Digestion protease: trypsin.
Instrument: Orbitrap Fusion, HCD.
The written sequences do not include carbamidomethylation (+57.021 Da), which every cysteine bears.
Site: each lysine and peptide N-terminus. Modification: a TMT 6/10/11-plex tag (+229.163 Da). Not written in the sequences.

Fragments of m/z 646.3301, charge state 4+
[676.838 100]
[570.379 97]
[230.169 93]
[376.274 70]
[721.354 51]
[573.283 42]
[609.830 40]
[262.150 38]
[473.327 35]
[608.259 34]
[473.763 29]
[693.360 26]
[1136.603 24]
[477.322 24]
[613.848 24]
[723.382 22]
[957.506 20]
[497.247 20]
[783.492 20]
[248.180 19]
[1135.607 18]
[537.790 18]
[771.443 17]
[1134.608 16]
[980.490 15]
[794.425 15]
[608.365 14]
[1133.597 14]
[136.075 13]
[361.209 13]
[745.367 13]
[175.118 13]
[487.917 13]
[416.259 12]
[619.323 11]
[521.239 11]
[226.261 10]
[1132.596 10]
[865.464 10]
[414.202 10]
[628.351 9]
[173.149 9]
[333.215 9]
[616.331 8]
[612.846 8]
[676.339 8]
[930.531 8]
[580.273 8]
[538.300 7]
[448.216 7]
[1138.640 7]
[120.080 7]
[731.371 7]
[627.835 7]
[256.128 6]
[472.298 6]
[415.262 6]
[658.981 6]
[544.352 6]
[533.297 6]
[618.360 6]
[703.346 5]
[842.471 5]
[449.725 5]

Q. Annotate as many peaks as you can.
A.
376.274	y1
477.322	y2
608.365	y3
723.382	y4
794.425	y5
865.464	y6
980.490	y7
473.763	b4²⁺
537.790	b5²⁺
619.323	b6²⁺
676.838	b7²⁺
745.367	b8²⁺
497.247	b8³⁺
573.283	b10³⁺
658.981	b13³⁺
136.075	imm(Y)
230.169	intact tag

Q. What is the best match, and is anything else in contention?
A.
1. N(+0.98)KEDQYDHLDAADMTK (0.95)

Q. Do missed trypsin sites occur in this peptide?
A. 1; cleavage was missed after K2.

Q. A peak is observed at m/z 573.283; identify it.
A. At m/z 573.283: b10³⁺, corresponding to the first 10 residues (NKEDQYDHLD), charge 3+.

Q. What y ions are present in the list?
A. y1, y2, y3, y4, y5, y6 and y7.